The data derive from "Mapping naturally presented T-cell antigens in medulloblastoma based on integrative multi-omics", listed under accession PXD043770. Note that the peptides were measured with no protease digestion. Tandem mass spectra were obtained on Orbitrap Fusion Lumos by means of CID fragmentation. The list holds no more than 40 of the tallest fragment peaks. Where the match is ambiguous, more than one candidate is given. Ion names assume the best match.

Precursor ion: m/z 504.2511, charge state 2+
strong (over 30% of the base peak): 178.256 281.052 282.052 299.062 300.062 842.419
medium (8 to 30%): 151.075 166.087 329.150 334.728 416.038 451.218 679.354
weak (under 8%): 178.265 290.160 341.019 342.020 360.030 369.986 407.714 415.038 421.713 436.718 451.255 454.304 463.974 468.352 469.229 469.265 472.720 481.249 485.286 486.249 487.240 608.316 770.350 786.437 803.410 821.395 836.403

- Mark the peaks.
  y1	166.087
y2	329.150
y7	821.395
b6	608.316
b7	679.354
b8	842.419
b8++	421.713

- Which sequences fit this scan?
  1) VSNGHIAYF 99%

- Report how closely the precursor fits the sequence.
  The error is +0.4 ppm relative to the theoretical m/z of 504.2509.